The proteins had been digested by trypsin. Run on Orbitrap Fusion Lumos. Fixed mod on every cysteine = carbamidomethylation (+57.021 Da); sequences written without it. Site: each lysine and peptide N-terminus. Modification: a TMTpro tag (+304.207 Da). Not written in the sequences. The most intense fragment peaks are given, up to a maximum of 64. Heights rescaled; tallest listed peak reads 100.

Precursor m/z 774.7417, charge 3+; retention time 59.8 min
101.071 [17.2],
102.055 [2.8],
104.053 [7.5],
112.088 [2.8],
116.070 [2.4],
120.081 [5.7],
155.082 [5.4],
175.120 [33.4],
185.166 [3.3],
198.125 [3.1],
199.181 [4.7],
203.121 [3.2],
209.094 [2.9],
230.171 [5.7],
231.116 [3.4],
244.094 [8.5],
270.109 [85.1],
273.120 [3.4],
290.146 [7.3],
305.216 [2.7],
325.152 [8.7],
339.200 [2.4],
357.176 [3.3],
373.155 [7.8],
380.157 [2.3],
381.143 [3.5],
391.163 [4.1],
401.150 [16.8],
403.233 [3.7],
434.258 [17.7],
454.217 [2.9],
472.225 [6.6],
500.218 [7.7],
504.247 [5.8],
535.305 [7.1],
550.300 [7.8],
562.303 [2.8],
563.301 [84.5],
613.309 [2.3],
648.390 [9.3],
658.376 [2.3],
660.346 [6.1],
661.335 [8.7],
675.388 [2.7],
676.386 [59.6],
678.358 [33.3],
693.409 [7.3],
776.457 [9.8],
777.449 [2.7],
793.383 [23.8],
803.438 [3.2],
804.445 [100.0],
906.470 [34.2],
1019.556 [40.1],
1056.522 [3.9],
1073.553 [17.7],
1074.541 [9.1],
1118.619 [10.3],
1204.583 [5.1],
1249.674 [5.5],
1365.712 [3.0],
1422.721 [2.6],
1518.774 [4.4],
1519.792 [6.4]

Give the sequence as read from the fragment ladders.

The 3+ precursor at m/z 774.7417 corresponds to a neutral mass of 2321.203 Da.

Starting from water plus a proton (19.018), the y series reads from the C-terminus:
y1 175.120: +156.102 = R
y2 290.146: +115.026 = D
y3 403.233: +113.087 = L/I
y4 550.300: +147.067 = F
y5 678.358: +128.058 = Q
y6 793.383: +115.025 = D
y7 906.470: +113.087 = L/I
y8 1019.556: +113.086 = L/I
y9 1118.619: +99.063 = V
y10 1249.674: +131.055 = M
y? 1518.774: +269.100 = unidentified residues
Mass difference, last y ion to MH+: 803.44 = unidentified residues

The b series goes from the N-terminus, and its starting value is a proton (1.007):
b1 434.258: +433.251 = E with the terminal +304.21
b2 563.301: +129.043 = E
b3 676.386: +113.085 = L/I
b4 804.445: +128.059 = Q
b? 1073.553: +269.108 = unidentified residues
b? 1204.583: +131.030 = M

Result: EELQ(269.108 Da)MVLLDQFLDR, incomplete where a mass is shown. L = Leu or Ile.

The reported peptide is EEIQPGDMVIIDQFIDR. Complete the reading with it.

PGD weighs 269.101, for the gap of 269.108.
The whole peptide comes to 2321.190 Da, against 2321.203 measured.

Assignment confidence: firm
Annotation: 101.071 -> imm. Q | 102.055 -> imm. E | 104.053 -> imm. M | 112.088 -> imm. R-17 | 120.081 -> imm. F | 155.082 -> internal PG | 175.120 -> y1 | 203.121 -> internal MV-28 | 231.116 -> internal MV | 244.094 -> internal DQ | 270.109 -> internal PGD | 273.120 -> y2-17 | 290.146 -> y2 | 305.216 -> cleaved tag | 357.176 -> internal IDQ | 391.163 -> internal DQF | 401.150 -> internal PGDM | 403.233 -> y3 | 434.258 -> b1 | 500.218 -> internal PGDMV | 504.247 -> internal IDQF | 535.305 -> a2 | 550.300 -> y4 | 563.301 -> b2 | 648.390 -> a3 | 658.376 -> b3-18 | 660.346 -> y5-18 | 661.335 -> y5-17 | 676.386 -> b3 | 678.358 -> y5 | 793.383 -> y6 | 804.445 -> b4 | 906.470 -> y7 | 1019.556 -> y8 | 1056.522 -> b7-17 | 1073.553 -> b7 | 1118.619 -> y9 | 1204.583 -> b8 | 1249.674 -> y10 | 1518.774 -> y13